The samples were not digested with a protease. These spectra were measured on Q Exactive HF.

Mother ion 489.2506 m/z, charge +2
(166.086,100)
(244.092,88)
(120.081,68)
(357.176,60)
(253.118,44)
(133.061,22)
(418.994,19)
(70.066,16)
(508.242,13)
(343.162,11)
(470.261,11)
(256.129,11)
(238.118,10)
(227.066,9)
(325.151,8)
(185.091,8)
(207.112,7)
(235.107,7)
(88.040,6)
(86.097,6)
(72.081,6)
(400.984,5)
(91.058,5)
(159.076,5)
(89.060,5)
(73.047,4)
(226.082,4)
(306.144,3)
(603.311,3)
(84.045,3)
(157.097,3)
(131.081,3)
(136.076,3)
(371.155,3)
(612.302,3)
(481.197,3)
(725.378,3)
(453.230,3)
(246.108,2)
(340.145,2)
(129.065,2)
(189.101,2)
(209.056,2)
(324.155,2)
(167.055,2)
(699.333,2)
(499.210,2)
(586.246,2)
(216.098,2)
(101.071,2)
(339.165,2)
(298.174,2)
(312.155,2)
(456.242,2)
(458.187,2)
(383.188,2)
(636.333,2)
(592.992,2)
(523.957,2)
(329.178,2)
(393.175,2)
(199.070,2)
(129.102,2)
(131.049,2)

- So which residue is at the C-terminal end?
  Phenylalanine, F.

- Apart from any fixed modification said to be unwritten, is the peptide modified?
  No reportable modification.

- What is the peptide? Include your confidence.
  DQILPSASF
Match probability: 99%

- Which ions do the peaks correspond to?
  166.086 (y(1)), 253.118 (y(2)), 324.155 (y(3)), 508.242 (y(5)), 244.092 (b(2)), 357.176 (b(3)), 470.261 (b(4)), 725.378 (b(7)), 235.107 (y(2)-18), 306.144 (y(3)-18), 393.175 (y(4)-18), 603.311 (y(6)-18), 226.082 (b(2)-18), 227.066 (b(2)-17), 339.165 (b(3)-18), 340.145 (b(3)-17), 453.230 (b(4)-17), 636.333 (b(6)-18), 88.040 (a(1)), 216.098 (a(2)), 329.178 (a(3)), 131.081 (SA-28 internal), 157.097 (PS-28 internal), 159.076 (SA internal), 185.091 (PS internal), 238.118 (PSA-18 internal), 246.108 (SAS internal), 256.129 (PSA internal), 298.174 (LPS internal), 343.162 (PSAS internal), 70.066 (immonium P), 84.045 (immonium Q-17), 86.097 (immonium L/I), 101.071 (immonium Q), 120.081 (immonium F)

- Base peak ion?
  m/z 166.086 is y(1): the last residue (F), charge 1+.